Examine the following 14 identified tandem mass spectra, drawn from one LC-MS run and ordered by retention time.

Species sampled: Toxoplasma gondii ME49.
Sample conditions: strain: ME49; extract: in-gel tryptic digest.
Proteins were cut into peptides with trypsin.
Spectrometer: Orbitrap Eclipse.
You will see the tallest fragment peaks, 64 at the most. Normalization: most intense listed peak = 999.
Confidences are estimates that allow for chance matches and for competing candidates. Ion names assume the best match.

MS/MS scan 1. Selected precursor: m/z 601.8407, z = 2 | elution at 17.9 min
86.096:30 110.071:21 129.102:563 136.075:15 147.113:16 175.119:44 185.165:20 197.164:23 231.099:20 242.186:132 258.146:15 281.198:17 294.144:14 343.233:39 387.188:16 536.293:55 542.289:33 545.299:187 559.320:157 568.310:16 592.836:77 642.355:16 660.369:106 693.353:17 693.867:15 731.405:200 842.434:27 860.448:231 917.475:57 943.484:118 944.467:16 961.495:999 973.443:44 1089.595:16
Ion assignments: 175.119 y1, 559.320 y5, 660.369 y6, 731.405 y7, 860.448 y8, 961.495 y9, 1089.595 y10, 545.299 y10²⁺, 242.186 b2, 343.233 b3, 542.289 y5-NH3, 642.355 y6-H2O, 842.434 y8-H2O, 943.484 y9-H2O, 944.467 y9-NH3, 536.293 y10-H2O²⁺, 592.836 precursor-H2O²⁺, 231.099 internal TE, 86.096 imm. L/I
Possible peptides: {"IKTEATPLSSR": "99%"}
Precursor mass error: +0.2 ppm; Matched intensity: 74%; Backbone bonds with an ion: 7 of 10; Order not shown by the fragments: P7-S10

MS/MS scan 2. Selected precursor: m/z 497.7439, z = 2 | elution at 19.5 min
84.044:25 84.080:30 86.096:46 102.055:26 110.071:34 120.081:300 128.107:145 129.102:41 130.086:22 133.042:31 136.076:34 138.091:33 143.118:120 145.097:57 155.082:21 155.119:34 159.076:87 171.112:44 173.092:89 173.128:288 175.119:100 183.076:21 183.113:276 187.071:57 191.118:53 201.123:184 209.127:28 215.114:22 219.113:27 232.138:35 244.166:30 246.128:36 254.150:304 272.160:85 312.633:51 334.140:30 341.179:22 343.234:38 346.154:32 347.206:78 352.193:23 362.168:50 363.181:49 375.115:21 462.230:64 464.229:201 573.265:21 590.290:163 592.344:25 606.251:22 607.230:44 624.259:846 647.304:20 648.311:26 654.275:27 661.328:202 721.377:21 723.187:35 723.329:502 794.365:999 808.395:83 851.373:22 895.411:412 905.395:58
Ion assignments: 175.119 y1, 232.138 y2, 363.181 y3, 464.229 y4, 624.259 y5, 312.633 y5²⁺, 723.329 y6, 362.168 y6²⁺, 794.365 y7, 895.411 y8, 201.123 b2, 272.160 b3, 215.114 y2-NH3, 346.154 y3-NH3, 606.251 y5-H2O, 607.230 y5-NH3, 183.113 b2-H2O, 254.150 b3-H2O, 173.128 a2, 244.166 a3, 143.118 internal AV-CO, 145.097 internal TA-CO, 155.082 internal TA-H2O, 171.112 internal AV, 173.092 internal TA, 133.042 imm. C(cam)
Possible peptides: {"VTAVC(cam)TMGR": "99%"}
Precursor mass error: -0.3 ppm; Matched intensity: 70%; Backbone bonds with an ion: 8 of 8; Order not shown by the fragments: none
Likely interfering peptide: DAFAQDATR/2 at m/z 497.73, with 187.071 b2, 334.140 b3, 347.206 y3, 462.230 y4, 590.290 y5, 661.328 y6, 808.395 y7

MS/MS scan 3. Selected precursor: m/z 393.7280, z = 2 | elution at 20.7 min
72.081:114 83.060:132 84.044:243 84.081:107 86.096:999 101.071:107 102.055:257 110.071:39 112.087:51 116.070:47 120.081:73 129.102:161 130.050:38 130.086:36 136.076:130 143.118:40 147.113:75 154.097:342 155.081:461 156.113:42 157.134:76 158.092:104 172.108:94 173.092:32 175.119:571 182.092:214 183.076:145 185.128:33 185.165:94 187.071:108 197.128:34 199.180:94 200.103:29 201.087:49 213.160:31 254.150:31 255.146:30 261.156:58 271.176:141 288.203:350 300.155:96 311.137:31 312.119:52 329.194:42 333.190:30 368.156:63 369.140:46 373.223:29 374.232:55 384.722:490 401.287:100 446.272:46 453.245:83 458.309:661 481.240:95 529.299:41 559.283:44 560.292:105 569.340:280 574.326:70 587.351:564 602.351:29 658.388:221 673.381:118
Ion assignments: 175.119 y1, 288.203 y2, 401.287 y3, 458.309 y4, 587.351 y5, 658.388 y6, 200.103 b2, 158.092 y1-NH3, 271.176 y2-NH3, 569.340 y5-H2O, 182.092 b2-H2O, 183.076 b2-NH3, 311.137 b3-H2O, 312.119 b3-NH3, 368.156 b4-H2O, 369.140 b4-NH3, 481.240 b5-H2O, 101.071 a1, 172.108 a2, 384.722 precursor-H2O²⁺, 173.092 internal AE-CO, 187.071 internal EG, 201.087 internal AE, 300.155 internal EGL, 84.044 imm. E-H2O, 86.096 imm. L/I, 102.055 imm. E, 112.087 imm. R-NH3
Possible peptides: {"QAEGLLR": "99%"}
Precursor mass error: +2.4 ppm; Matched intensity: 67%; Backbone bonds with an ion: 6 of 6; Order not shown by the fragments: none

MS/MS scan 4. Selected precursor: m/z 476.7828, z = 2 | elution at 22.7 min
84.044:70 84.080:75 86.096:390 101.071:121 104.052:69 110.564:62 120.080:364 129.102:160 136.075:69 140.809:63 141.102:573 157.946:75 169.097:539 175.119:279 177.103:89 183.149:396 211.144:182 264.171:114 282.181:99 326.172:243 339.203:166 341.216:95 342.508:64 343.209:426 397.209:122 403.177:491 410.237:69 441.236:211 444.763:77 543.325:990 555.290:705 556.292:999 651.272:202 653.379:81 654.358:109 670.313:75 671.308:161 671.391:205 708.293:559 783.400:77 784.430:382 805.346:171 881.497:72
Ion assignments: 175.119 y1, 543.325 y5, 169.097 b2, 282.181 b3, 410.237 b4, 653.379 y6-H2O, 654.358 y6-NH3, 264.171 b3-H2O, 141.102 a2, 339.203 internal PLQ, 84.044 imm. Q-NH3, 86.096 imm. L/I, 101.071 imm. Q
Possible peptides: {"APLQPTVAR": "99%"}
Precursor mass error: +0.9 ppm; Matched intensity: 34%; Backbone bonds with an ion: 4 of 8; Order not shown by the fragments: A1-P2, P5-A8
Likely interfering peptide: APLDPDAPR/2 at m/z 476.25, with 343.209 y3, 397.209 b4, 555.290 y5, 670.313 y6, 783.400 y7

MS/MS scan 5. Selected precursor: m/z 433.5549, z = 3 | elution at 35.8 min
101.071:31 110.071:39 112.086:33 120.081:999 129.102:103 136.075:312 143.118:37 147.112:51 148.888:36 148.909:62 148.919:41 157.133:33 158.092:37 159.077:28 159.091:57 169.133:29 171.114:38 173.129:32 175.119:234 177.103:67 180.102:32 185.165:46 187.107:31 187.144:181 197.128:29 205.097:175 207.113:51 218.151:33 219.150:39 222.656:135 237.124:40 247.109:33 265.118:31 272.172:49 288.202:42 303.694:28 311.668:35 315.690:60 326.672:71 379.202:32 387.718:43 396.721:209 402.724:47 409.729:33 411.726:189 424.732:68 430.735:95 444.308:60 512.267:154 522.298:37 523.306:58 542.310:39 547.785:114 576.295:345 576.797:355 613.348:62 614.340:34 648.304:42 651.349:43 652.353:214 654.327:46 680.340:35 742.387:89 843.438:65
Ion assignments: 175.119 y1, 444.308 y3, 222.656 y3²⁺, 315.690 y5²⁺, 430.735 y7²⁺, 512.267 y8²⁺, 547.785 y9²⁺, 576.295 y10²⁺, 205.097 b2, 158.092 y1-NH3, 542.310 y4-NH3, 613.348 y5-NH3, 742.387 y6-NH3, 843.438 y7-NH3, 177.103 a2, 237.124 internal YT-CO, 247.109 internal YT-H2O, 265.118 internal YT, 112.086 imm. R-NH3, 120.081 imm. F, 136.075 imm. Y, 576.797 y10²⁺ M+1
Possible peptides: {"FGAYTEADLRR": "99%"}
Precursor mass error: +1.1 ppm; Matched intensity: 59%; Backbone bonds with an ion: 7 of 10; Order not shown by the fragments: T5-E6, A7-D8, L9-R10

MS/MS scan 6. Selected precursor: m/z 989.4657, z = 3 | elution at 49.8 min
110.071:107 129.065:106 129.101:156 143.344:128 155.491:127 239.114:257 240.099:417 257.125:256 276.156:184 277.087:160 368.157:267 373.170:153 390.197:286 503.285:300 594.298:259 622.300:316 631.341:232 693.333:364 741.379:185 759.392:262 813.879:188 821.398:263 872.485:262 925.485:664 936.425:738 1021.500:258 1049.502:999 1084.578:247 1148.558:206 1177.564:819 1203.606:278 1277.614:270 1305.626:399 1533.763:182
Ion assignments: 276.156 y2, 390.197 y3, 503.285 y4, 631.341 y5, 759.392 y6, 872.485 y7, 1148.558 y9, 1277.614 y10, 622.300 b6, 693.333 b7, 821.398 b8, 936.425 b9, 1049.502 b10, 1177.564 b11, 1305.626 b12, 129.101 y1-H2O, 373.170 y3-NH3, 741.379 y6-H2O, 594.298 a6, 257.125 internal QQ, 277.087 internal EM(ox), 110.071 imm. H
Possible peptides: {"GQEGLHAQDIQQQQQEEM(ox)IQQLNEK": "99%"}
Precursor mass error: -2.8 ppm; Matched intensity: 70%; Backbone bonds with an ion: 15 of 24; Order not shown by the fragments: G1-H6, E17-M18, E24-K25

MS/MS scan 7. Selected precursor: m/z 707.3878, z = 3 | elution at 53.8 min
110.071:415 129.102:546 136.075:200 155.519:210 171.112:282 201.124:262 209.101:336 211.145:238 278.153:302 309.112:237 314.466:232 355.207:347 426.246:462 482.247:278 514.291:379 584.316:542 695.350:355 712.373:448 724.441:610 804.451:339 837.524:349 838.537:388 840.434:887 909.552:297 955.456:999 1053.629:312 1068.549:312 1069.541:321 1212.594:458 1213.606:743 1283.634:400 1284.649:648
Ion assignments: 355.207 y3, 426.246 y4, 584.316 y6, 712.373 y7, 840.434 y9, 955.456 y10, 1068.549 y11, 1212.594 y13, 1283.634 y14, 514.291 b6, 724.441 b8, 837.524 b9, 804.451 b18²⁺, 129.102 y1-H2O, 201.124 y2-NH3, 695.350 y7-NH3, 171.112 internal GL, 211.145 internal PL, 110.071 imm. H
Possible peptides: {"GKGLASPLLAGSLDGAQASAHAK": "99%"}
Precursor mass error: +1.4 ppm; Matched intensity: 66%; Backbone bonds with an ion: 12 of 22; Order not shown by the fragments: G1-S6, P7-L8, G11-S12, G15-A16, H21-K23

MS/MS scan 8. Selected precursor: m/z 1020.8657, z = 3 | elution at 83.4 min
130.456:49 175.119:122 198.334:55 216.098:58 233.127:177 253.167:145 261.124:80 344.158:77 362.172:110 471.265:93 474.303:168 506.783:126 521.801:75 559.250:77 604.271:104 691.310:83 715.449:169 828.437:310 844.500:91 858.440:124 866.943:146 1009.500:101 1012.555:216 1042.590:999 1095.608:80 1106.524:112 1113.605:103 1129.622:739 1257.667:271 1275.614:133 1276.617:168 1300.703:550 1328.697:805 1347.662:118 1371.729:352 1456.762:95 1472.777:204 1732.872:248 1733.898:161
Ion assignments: 175.119 y1, 474.303 y4, 715.449 y6, 844.500 y7, 1042.590 y9, 521.801 y9²⁺, 1129.622 y10, 1371.729 y12, 1472.777 y13, 1732.872 y15, 866.943 y15²⁺, 1347.662 y25²⁺, 828.437 b7, 471.265 b8²⁺, 1012.555 b9, 506.783 b9²⁺, 1113.605 b10, 1257.667 b12, 1328.697 b13, 858.440 y15-NH3²⁺, 253.167 b2-NH3, 1095.608 b10-H2O, 1300.703 a13, 216.098 internal TN, 233.127 internal PY-CO, 261.124 internal PY, 344.158 internal TNQ, 362.172 internal PYT, 559.250 internal PFQAD, 604.271 internal PYTNQ, 691.310 internal PYTNQS
Possible peptides: {"LRPFQADLATSGAPYTNQSPTEQLSLVR": "99%"}
Precursor mass error: +2.5 ppm; Matched intensity: 89%; Backbone bonds with an ion: 15 of 27; Order not shown by the fragments: L1-P3, F4-D7, S11-G12, P14-Y15, N17-Q18, P20-T21, Q23-L24, S25-V27

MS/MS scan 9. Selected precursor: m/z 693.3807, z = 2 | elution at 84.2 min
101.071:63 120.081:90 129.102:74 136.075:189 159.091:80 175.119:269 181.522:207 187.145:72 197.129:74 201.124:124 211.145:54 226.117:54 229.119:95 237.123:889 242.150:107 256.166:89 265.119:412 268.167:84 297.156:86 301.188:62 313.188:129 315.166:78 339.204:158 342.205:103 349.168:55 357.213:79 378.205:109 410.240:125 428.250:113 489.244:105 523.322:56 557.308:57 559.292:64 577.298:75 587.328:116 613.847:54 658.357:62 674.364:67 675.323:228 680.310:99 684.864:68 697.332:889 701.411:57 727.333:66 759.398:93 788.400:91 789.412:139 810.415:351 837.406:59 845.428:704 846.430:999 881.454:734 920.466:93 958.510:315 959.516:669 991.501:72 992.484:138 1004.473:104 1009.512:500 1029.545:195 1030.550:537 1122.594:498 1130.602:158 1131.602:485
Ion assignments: 175.119 y1, 489.244 y4, 675.323 y5, 788.400 y6, 845.428 y7, 958.510 y8, 1029.545 y9, 1130.602 y10, 256.166 b3, 357.213 b4, 428.250 b5, 339.204 b4-H2O, 410.240 b5-H2O, 523.322 b6-H2O, 684.864 precursor-NH3²⁺, 242.150 internal ALG, 159.091 imm. W
Possible peptides: {"AALTALGLWNAER": "99%"}
Precursor mass error: +0.4 ppm; Matched intensity: 22%; Backbone bonds with an ion: 8 of 12; Order not shown by the fragments: A1-L3, N10-E12

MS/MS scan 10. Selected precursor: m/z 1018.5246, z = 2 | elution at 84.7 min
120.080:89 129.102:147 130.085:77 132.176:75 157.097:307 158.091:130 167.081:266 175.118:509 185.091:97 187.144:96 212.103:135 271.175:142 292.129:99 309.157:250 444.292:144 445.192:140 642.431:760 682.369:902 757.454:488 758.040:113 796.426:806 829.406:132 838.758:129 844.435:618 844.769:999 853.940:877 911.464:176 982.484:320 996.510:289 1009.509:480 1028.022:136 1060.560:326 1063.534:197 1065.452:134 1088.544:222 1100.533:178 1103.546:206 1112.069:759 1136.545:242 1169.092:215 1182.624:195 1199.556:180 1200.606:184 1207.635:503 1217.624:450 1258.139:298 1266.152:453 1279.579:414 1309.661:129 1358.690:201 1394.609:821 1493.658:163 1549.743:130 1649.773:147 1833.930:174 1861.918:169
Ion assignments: 175.118 y1, 444.292 y4, 642.431 y6, 757.454 y7, 1060.560 y10, 1207.635 y11, 682.369 y12²⁺, 796.426 y14²⁺, 853.940 y15²⁺, 445.192 b4, 829.406 b7, 1279.579 b11, 1394.609 b12, 1649.773 b15, 1861.918 b17, 158.091 y1-NH3, 271.175 y2-NH3, 187.144 a2, 1833.930 a17, 1009.509 precursor-H2O²⁺, 129.102 internal VG-CO, 157.097 internal VG, 120.080 imm. F
Possible peptides: {"LTDDIDRFTSDDVVGVLR": "90%"}
Precursor mass error: +6.1 ppm; Matched intensity: 51%; Backbone bonds with an ion: 10 of 17; Order not shown by the fragments: L1-D3, I5-D6, T9-D11, V16-L17

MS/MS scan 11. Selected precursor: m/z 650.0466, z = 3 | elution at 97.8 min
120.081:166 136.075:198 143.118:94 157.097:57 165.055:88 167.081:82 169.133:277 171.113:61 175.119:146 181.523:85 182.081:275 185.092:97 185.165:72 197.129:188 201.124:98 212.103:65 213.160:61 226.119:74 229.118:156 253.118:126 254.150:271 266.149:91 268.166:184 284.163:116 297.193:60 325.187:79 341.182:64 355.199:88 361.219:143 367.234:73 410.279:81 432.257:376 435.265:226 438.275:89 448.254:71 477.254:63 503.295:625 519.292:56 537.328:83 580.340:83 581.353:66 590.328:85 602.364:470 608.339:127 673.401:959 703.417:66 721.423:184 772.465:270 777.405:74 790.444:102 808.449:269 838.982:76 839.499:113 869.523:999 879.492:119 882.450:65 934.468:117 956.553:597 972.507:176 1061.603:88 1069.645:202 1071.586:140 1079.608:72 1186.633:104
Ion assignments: 175.119 y1, 361.219 y3, 432.257 y4, 503.295 y5, 602.364 y6, 673.401 y7, 772.465 y8, 869.523 y9, 435.265 y9²⁺, 956.553 y10, 1069.645 y11, 838.982 y18²⁺, 879.492 b10, 1079.608 b12, 254.150 b3-H2O, 1061.603 b12-H2O, 143.118 internal GL-CO, 157.097 internal VG, 167.081 internal PS-H2O, 169.133 internal PV-CO, 171.113 internal GL, 185.092 internal PS, 197.129 internal PV, 201.124 internal SL, 212.103 internal GPG, 266.149 internal PSV-H2O, 268.166 internal PGL, 284.163 internal PSV, 325.187 internal GPGL, 341.182 internal PSVG, 355.199 internal SPVA, 367.234 internal PVAV, 438.275 internal PVAVA
Possible peptides: {"ASLPSVGPGLLSPVAVAAVSR": "99%"}
Precursor mass error: +1.4 ppm; Matched intensity: 68%; Backbone bonds with an ion: 11 of 20; Order not shown by the fragments: A1-L3, P4-L10, V19-S20

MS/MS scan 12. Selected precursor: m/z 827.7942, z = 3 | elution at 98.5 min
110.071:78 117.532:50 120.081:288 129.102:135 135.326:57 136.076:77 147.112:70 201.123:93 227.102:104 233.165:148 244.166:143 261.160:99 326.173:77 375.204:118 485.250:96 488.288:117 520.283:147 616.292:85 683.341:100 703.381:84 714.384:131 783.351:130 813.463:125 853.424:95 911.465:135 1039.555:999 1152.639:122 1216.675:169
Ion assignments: 147.112 y1, 714.384 y6, 813.463 y7, 1039.555 y9, 520.283 y9²⁺, 1152.639 y10, 261.160 b2, 375.204 b3, 488.288 b4, 1216.675 b10, 129.102 y1-H2O, 233.165 a2, 227.102 internal PE, 326.173 internal PEV, 120.081 imm. F
Possible peptides: {"FLNLIKPVMC(cam)ILPEVQAPDRK": "90%"}
Precursor mass error: -1.6 ppm; Matched intensity: 70%; Backbone bonds with an ion: 9 of 20; Order not shown by the fragments: F1-L2, I5-C10, P13-E14, Q16-R20

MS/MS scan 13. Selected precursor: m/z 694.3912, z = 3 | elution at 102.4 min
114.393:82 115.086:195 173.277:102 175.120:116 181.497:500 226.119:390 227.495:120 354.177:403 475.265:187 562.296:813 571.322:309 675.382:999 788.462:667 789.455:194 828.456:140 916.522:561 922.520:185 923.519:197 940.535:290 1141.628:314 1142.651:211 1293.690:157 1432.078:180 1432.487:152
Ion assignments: 175.120 y1, 475.265 y4, 562.296 y5, 675.382 y6, 788.462 y7, 916.522 y8, 1141.628 y10, 571.322 y10²⁺, 940.535 b10, 1293.690 b13, 922.520 b10-H2O, 226.119 internal PQ, 354.177 internal PQQ, 923.519 b10-H2O M+1
Possible peptides: {"GGVGPQFALLPQQLLSAQTR": "90%"}
Precursor mass error: +4.2 ppm; Matched intensity: 75%; Backbone bonds with an ion: 7 of 19; Order not shown by the fragments: G1-L10, P11-Q12, A17-T19

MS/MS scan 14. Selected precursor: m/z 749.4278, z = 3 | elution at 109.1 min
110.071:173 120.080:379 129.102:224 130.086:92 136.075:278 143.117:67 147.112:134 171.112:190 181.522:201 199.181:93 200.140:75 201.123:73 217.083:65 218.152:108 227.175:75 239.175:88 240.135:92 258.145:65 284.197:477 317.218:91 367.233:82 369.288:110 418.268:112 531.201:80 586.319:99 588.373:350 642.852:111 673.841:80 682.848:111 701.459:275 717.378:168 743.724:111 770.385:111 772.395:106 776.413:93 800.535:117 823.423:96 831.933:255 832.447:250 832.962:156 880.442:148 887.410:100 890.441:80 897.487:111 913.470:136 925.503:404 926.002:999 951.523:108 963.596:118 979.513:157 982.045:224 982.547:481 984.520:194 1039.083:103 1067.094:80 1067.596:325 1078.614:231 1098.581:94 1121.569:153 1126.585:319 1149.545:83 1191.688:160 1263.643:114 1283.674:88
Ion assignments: 147.112 y1, 218.152 y2, 317.218 y3, 418.268 y4, 588.373 y6, 701.459 y7, 800.535 y8, 963.596 y9, 1078.614 y10, 1191.688 y11, 925.503 y17²⁺, 982.045 y18²⁺, 1067.094 y20²⁺, 171.112 b2, 284.197 b3, 1283.674 b12, 129.102 y1-H2O, 130.086 y1-NH3, 200.140 y2-H2O, 201.123 y2-NH3, 143.117 a2, 136.075 imm. Y, 982.547 y18²⁺ M+1
Possible peptides: {"LGLLGESEQKLDYVLGLTVAK": "99%"}
Precursor mass error: +2.1 ppm; Matched intensity: 41%; Backbone bonds with an ion: 14 of 20; Order not shown by the fragments: G5-K10, G16-L17